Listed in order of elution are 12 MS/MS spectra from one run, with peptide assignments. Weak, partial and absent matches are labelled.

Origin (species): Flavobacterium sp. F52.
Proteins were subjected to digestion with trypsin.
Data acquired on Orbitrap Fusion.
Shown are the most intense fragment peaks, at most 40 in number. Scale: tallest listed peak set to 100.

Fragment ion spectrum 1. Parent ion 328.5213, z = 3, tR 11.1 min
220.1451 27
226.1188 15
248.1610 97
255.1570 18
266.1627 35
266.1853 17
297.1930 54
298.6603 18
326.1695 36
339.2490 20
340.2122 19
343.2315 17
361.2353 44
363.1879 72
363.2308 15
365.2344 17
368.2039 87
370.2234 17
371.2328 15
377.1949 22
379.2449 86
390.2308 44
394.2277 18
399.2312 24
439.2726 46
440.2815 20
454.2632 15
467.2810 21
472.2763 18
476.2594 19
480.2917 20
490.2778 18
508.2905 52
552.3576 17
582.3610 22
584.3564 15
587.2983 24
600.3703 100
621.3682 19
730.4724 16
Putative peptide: HKIEIDTK
Confidence in the match: confident
Close rivals: -
Intensity explained: 37%; Cleavages seen: 5 of 7; Neutral mass: 982.542 Da
Marked peaks: y(2) at 248.1610 | y(3) at 363.1879 | b(2) at 266.1627 | b(3) at 379.2449 | b(4) at 508.2905 | b(5) at 621.3682 | y(5)-H2O at 587.2983 | b(3)-H2O at 361.2353 | b(4)-H2O at 490.2778 | a(4) at 480.2917

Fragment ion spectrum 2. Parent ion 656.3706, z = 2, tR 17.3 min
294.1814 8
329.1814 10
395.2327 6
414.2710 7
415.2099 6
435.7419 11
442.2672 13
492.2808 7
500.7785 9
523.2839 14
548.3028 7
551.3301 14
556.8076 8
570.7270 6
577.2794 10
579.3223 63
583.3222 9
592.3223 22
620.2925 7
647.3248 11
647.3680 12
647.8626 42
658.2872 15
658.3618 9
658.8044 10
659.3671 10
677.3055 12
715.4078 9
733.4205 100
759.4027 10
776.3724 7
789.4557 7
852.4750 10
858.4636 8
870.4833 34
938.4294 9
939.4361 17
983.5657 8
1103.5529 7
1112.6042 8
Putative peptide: KAEIHPIAGTFK
Confidence in the match: confident
Close rivals: -
Intensity explained: 75%; Cleavages seen: 9 of 11; Neutral mass: 1310.727 Da
Marked peaks: y(2) at 294.1814 | y(3) at 395.2327 | y(5) at 523.2839 | y(7) at 733.4205 | y(8) at 870.4833 | y(8)²⁺ at 435.7419 | y(9) at 983.5657 | y(9)²⁺ at 492.2808 | y(10) at 1112.6042 | y(10)²⁺ at 556.8076 | y(11)²⁺ at 592.3223 | b(3) at 329.1814 | b(4) at 442.2672 | b(5) at 579.3223 | b(7) at 789.4557 | b(11)²⁺ at 583.3222 | y(7)-H2O at 715.4078 | y(8)-H2O at 852.4750 | y(10)-NH3²⁺ at 548.3028 | b(6)-H2O at 658.3618 | b(10)-H2O²⁺ at 500.7785 | a(4) at 414.2710 | a(5) at 551.3301 | p-H2O²⁺ at 647.3680 | p-NH3²⁺ at 647.8626

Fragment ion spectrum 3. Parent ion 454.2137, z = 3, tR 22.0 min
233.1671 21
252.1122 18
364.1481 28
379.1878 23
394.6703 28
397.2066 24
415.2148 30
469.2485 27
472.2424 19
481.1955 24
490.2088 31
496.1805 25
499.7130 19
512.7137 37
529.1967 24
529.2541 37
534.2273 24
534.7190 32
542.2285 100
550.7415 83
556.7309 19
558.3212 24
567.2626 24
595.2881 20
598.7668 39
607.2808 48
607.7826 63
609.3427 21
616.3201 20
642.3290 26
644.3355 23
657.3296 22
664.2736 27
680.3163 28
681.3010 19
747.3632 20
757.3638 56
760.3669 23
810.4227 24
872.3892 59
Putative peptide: FLNNDDLNHMK
Confidence in the match: confident
Close rivals: -
Intensity explained: 46%; Cleavages seen: 7 of 10; Neutral mass: 1359.619 Da
Marked peaks: y(3) at 415.2148 | y(4) at 529.2541 | y(5) at 642.3290 | y(6) at 757.3638 | y(6)²⁺ at 379.1878 | y(7) at 872.3892 | y(9)²⁺ at 550.7415 | y(10)²⁺ at 607.2808 | y(9)-NH3²⁺ at 542.2285 | b(10)-H2O²⁺ at 598.7668 | a(2) at 233.1671 | y(10)²⁺ iso1 at 607.7826

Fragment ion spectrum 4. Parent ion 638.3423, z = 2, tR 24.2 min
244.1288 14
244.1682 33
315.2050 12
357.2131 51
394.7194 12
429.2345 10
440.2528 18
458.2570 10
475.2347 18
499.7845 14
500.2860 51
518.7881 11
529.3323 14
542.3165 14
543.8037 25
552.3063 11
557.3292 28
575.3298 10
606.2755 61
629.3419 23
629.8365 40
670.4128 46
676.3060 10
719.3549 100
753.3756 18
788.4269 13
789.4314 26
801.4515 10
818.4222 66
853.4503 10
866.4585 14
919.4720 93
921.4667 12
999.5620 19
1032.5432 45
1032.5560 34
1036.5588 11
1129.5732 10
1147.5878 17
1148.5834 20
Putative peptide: KDITVIMC(+57.02)APK
Confidence in the match: confident
Close rivals: -
Intensity explained: 69%; Cleavages seen: 10 of 10; Neutral mass: 1274.670 Da
Marked peaks: y(2) at 244.1682 | y(3) at 315.2050 | y(4) at 475.2347 | y(5) at 606.2755 | y(6) at 719.3549 | y(7) at 818.4222 | y(8) at 919.4720 | y(9) at 1032.5560 | y(10) at 1147.5878 | b(2) at 244.1288 | b(3) at 357.2131 | b(4) at 458.2570 | b(5) at 557.3292 | b(6) at 670.4128 | b(7) at 801.4515 | b(10) at 1129.5732 | b(4)-H2O at 440.2528 | a(5) at 529.3323 | p-H2O²⁺ at 629.3419 | p-NH3²⁺ at 629.8365 | int(DITV) at 429.2345 | y(10) iso1 at 1148.5834

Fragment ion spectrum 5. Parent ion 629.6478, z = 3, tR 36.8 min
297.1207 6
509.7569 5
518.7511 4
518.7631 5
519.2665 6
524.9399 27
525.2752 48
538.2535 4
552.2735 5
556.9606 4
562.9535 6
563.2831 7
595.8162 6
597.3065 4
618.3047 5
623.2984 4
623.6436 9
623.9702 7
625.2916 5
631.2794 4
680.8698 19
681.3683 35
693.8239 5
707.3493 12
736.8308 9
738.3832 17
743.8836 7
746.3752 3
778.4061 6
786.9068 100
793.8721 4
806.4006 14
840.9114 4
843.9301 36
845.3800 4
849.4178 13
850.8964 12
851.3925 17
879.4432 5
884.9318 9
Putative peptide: EANPDGIRDIVEQQFR
Confidence in the match: confident
Close rivals: -
Intensity explained: 61%; Cleavages seen: 7 of 15; Neutral mass: 1885.922 Da
Marked peaks: y(5) at 707.3493 | y(9)²⁺ at 595.8162 | y(11)²⁺ at 680.8698 | y(12)²⁺ at 738.3832 | y(13)²⁺ at 786.9068 | y(13)³⁺ at 524.9399 | y(14)²⁺ at 843.9301 | y(14)³⁺ at 562.9535 | y(15)²⁺ at 879.4432 | b(3)-H2O at 297.1207 | p-H2O³⁺ at 623.6436 | p-NH3³⁺ at 623.9702 | y(13)³⁺ iso1 at 525.2752 | y(14)³⁺ iso1 at 563.2831

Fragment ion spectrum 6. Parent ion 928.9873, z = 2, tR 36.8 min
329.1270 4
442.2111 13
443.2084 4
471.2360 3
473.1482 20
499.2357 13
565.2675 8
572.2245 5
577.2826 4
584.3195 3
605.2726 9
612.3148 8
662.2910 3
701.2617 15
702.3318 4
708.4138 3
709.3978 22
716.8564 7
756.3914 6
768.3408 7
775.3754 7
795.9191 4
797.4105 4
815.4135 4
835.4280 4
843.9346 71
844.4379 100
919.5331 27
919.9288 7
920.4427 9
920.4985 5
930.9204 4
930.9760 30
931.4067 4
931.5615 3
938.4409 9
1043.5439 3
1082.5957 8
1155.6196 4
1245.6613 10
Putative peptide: GIPC(+57.02)AIYYPIPLHSQK
Confidence in the match: fairly confident
Close rivals: -
Intensity explained: 66%; Cleavages seen: 6 of 15; Neutral mass: 1855.960 Da
Marked peaks: y(6) at 709.3978 | y(8) at 919.5331 | y(9) at 1082.5957 | y(10) at 1245.6613 | y(14)²⁺ at 843.9346 | b(5) at 499.2357 | b(6) at 612.3148 | b(7) at 775.3754 | b(8) at 938.4409 | y(14)-NH3²⁺ at 835.4280 | a(5) at 471.2360 | a(6) at 584.3195 | int(PC(+57.02)A) at 329.1270 | int(IPC(+57.02)A) at 442.2111 | int(PC(+57.02)AIY) at 605.2726 | int(PC(+57.02)AIYY) at 768.3408 | y(14)²⁺ iso1 at 844.4379

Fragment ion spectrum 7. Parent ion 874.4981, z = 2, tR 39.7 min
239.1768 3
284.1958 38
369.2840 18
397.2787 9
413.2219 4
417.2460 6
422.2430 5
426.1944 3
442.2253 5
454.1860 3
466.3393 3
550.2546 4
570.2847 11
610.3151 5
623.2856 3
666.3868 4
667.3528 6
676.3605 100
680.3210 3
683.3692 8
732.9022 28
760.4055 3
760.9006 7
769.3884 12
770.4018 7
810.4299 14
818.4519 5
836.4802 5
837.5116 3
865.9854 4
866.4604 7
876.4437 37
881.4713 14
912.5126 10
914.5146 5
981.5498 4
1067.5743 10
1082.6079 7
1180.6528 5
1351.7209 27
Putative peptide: IAVLPGDGIGPEVIAQAK
Confidence in the match: fairly confident
Close rivals: -
Intensity explained: 57%; Cleavages seen: 5 of 17; Neutral mass: 1746.982 Da
Marked peaks: y(4) at 417.2460 | y(9) at 912.5126 | y(11) at 1082.6079 | y(14) at 1351.7209 | y(14)²⁺ at 676.3605 | y(15)²⁺ at 732.9022 | b(3) at 284.1958 | b(4) at 397.2787 | b(7) at 666.3868 | b(9) at 836.4802 | y(14)-H2O²⁺ at 667.3528 | a(4) at 369.2840 | p-NH3²⁺ at 865.9854
Looks chimeric with: LVQNDLSVASLSTFAGK (2+), giving b(5) at 570.2847 | y(6) at 610.3151 | b(6) at 683.3692 | b(7) at 770.4018 | y(8) at 810.4299 | y(9) at 881.4713 | y(11) at 1067.5743 | y(12) at 1180.6528

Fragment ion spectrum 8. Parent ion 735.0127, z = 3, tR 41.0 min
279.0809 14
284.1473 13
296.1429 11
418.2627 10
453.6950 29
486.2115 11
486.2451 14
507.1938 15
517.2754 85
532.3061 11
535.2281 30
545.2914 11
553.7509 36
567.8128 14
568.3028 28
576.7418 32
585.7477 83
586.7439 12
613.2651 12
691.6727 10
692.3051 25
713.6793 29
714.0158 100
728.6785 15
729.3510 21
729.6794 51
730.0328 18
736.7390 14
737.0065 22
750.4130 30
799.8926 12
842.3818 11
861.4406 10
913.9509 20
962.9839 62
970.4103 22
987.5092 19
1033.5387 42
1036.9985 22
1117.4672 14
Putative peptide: MM(+15.99)VEVHYYTPWNFAGLTK
Confidence in the match: tentative
Close rivals: M(+15.99)MVEVHYYTPWNFAGLTK [doubtful]
The doubt is over which residue is modified.
Neutral mass: 2202.016 Da
Marked peaks for the first candidate: y(4) at 418.2627 | y(7) at 750.4130 | y(9) at 1033.5387 | y(9)²⁺ at 517.2754 | y(16)²⁺ at 962.9839 | b(2) at 279.0809 | b(4) at 507.1938 | b(7)²⁺ at 453.6950 | b(8)²⁺ at 535.2281 | b(9)²⁺ at 585.7477 | b(7)-CH4SO at 842.3818 | b(9)-H2O²⁺ at 576.7418 | p-CH4SO³⁺ at 713.6793 | p-NH3³⁺ at 729.3510 | p-NH3³⁺ iso1 at 729.6794

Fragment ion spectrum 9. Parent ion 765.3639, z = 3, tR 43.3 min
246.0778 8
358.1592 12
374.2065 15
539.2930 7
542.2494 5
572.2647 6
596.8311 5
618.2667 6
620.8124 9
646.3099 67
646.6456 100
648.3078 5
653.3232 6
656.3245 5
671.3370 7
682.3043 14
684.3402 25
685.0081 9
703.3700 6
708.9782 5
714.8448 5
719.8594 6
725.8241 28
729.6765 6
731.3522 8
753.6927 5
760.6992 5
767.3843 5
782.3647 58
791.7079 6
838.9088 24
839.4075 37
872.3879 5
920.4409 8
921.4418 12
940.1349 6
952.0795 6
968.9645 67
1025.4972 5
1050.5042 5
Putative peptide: EDLPYIISDVLDSHTYEER
Confidence in the match: fairly confident
Close rivals: -
Intensity explained: 71%; Cleavages seen: 7 of 18; Neutral mass: 2293.070 Da
Marked peaks: y(11)²⁺ at 682.3043 | y(12)²⁺ at 725.8241 | y(13)²⁺ at 782.3647 | y(14)²⁺ at 838.9088 | y(15)²⁺ at 920.4409 | y(16)²⁺ at 968.9645 | y(16)³⁺ at 646.3099 | y(17)²⁺ at 1025.4972 | b(3) at 358.1592 | b(5) at 618.2667 | b(6) at 731.3522 | int(LPY) at 374.2065 | y(16)³⁺ iso1 at 646.6456 | y(14)²⁺ iso1 at 839.4075

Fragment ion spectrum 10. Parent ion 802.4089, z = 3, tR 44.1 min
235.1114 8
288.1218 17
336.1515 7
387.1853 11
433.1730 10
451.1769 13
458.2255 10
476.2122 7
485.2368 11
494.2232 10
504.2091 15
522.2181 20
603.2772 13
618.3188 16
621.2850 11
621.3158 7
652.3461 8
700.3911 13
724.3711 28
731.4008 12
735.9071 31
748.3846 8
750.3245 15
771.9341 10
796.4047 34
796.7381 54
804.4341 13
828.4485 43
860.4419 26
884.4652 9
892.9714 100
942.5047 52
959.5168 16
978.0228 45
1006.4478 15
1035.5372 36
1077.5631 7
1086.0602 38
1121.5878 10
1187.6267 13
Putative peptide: YATDAVENAAIVDLVELADEKR
Confidence in the match: confident
Close rivals: -
Intensity explained: 89%; Cleavages seen: 14 of 21; Neutral mass: 2404.205 Da
Marked peaks: y(5) at 618.3188 | y(6) at 731.4008 | y(7) at 860.4419 | y(8) at 959.5168 | y(10) at 1187.6267 | y(12)²⁺ at 700.3911 | y(13)²⁺ at 735.9071 | y(15)²⁺ at 828.4485 | y(16)²⁺ at 892.9714 | y(17)²⁺ at 942.5047 | y(18)²⁺ at 978.0228 | y(19)²⁺ at 1035.5372 | y(20)²⁺ at 1086.0602 | y(20)³⁺ at 724.3711 | y(21)²⁺ at 1121.5878 | b(2) at 235.1114 | b(3) at 336.1515 | b(4) at 451.1769 | b(5) at 522.2181 | b(6) at 621.2850 | b(7) at 750.3245 | b(10) at 1006.4478 | y(16)-NH3²⁺ at 884.4652 | y(20)-NH3²⁺ at 1077.5631 | b(4)-H2O at 433.1730 | b(5)-H2O at 504.2091 | b(6)-H2O at 603.2772 | a(5) at 494.2232 | p-H2O³⁺ at 796.4047 | p-NH3³⁺ at 796.7381 | int(TDAV) at 387.1853

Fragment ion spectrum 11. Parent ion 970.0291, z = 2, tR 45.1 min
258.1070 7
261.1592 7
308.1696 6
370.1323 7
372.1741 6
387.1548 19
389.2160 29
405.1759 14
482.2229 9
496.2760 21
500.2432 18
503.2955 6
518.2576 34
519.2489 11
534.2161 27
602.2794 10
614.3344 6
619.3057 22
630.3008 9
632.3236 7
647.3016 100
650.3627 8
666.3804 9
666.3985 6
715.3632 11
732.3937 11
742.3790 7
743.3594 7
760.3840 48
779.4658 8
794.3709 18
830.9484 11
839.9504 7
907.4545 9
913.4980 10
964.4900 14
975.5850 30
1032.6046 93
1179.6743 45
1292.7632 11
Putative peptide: IFQEEIFGPVLAVTTFK
Confidence in the match: confident
Close rivals: -
Intensity explained: 80%; Cleavages seen: 11 of 16; Neutral mass: 1938.044 Da
Marked peaks: y(4) at 496.2760 | y(6) at 666.3804 | y(7) at 779.4658 | y(9) at 975.5850 | y(10) at 1032.6046 | y(11) at 1179.6743 | y(12) at 1292.7632 | y(15)²⁺ at 839.9504 | y(16)²⁺ at 913.4980 | b(2) at 261.1592 | b(3) at 389.2160 | b(4) at 518.2576 | b(5) at 647.3016 | b(6) at 760.3840 | b(7) at 907.4545 | y(15)-H2O²⁺ at 830.9484 | b(4)-H2O at 500.2432 | b(6)-H2O at 742.3790 | b(6)-NH3 at 743.3594 | a(5) at 619.3057 | a(6) at 732.3937 | int(QE) at 258.1070 | int(EEI) at 372.1741 | int(FQE) at 405.1759 | int(FQEE) at 534.2161

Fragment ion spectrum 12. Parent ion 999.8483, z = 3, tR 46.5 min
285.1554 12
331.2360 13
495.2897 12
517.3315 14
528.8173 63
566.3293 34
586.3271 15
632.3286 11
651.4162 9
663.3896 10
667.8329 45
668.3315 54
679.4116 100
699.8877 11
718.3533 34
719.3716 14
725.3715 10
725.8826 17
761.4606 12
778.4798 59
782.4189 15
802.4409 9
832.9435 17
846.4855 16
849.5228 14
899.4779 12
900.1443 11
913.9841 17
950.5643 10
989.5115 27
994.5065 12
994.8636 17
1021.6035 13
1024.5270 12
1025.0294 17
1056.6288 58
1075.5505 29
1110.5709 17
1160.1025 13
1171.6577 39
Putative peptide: NIAPNILNAVNEWLTPTFDQETQAAVK
Confidence in the match: tentative
Close rivals: -
Neutral mass: 2996.523 Da
Marked peaks: y(12)²⁺ at 667.8329 | y(13)²⁺ at 718.3533 | y(12)²⁺ iso1 at 668.3315
Looks chimeric with: GNIPIAIVATAGTTDFGNIDPLSEISVLAK (3+), giving b(3) at 285.1554 | y(3) at 331.2360 | b(5) at 495.2897 | y(5) at 517.3315 | b(6) at 566.3293 | b(7) at 679.4116 | b(8) at 778.4798 | b(9) at 849.5228 | b(10) at 950.5643 | b(11) at 1021.6035 | y(10) at 1056.6288 | y(11) at 1171.6577